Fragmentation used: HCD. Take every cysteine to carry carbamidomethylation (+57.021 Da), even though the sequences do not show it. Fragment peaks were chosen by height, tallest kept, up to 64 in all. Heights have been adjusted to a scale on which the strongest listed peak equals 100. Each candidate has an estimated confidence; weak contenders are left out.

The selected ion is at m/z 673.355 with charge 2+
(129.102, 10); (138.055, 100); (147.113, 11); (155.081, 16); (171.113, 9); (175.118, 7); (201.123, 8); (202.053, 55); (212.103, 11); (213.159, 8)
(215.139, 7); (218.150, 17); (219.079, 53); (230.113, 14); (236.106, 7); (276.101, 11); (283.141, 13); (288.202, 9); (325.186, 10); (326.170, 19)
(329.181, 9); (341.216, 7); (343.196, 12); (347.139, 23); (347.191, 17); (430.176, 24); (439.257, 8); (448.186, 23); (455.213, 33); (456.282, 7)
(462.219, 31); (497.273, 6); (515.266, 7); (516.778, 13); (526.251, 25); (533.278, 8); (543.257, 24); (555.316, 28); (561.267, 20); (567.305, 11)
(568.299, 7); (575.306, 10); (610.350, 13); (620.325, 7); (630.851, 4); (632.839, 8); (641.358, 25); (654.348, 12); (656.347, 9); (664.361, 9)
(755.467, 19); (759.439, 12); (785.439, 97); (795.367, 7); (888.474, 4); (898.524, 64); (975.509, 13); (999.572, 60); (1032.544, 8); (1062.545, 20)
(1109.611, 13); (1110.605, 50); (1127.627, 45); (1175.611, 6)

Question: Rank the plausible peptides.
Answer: AM[Oxidation]QTLIPIDEAK, near certain, 99%

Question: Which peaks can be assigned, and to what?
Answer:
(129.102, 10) y1-H2O; (138.055, 100) none; (147.113, 11) y1; (155.081, 16) b2-CH4SO; (171.113, 9) none; (175.118, 7) none; (201.123, 8) y2-NH3; (202.053, 55) none; (212.103, 11) int. QT-H2O; (213.159, 8) none
(215.139, 7) int. TL; (218.150, 17) y2; (219.079, 53) b2; (230.113, 14) int. QT; (236.106, 7) none; (276.101, 11) int. M[Oxidation]Q; (283.141, 13) b3-CH4SO; (288.202, 9) none; (325.186, 10) int. QTL-H2O; (326.170, 19) int. PID
(329.181, 9) y3-H2O; (341.216, 7) none; (343.196, 12) int. QTL; (347.139, 23) b3; (347.191, 17) y3; (430.176, 24) b4-H2O; (439.257, 8) int. IPID; (448.186, 23) b4; (455.213, 33) int. PIDE; (456.282, 7) int. QTLI
(462.219, 31) y4; (497.273, 6) b5-CH4SO; (515.266, 7) none; (516.778, 13) none; (526.251, 25) int. PIDEA; (533.278, 8) a5; (543.257, 24) b5-H2O; (555.316, 28) y10-H2O²⁺; (561.267, 20) b5; (567.305, 11) none
(568.299, 7) none; (575.306, 10) y5; (610.350, 13) none; (620.325, 7) none; (630.851, 4) none; (632.839, 8) none; (641.358, 25) precursor-CH4SO²⁺; (654.348, 12) y6-H2O; (656.347, 9) b6-H2O; (664.361, 9) none
(755.467, 19) none; (759.439, 12) none; (785.439, 97) y7; (795.367, 7) none; (888.474, 4) none; (898.524, 64) y8; (975.509, 13) none; (999.572, 60) y9; (1032.544, 8) none; (1062.545, 20) none
(1109.611, 13) y10-H2O; (1110.605, 50) y10-NH3; (1127.627, 45) y10; (1175.611, 6) none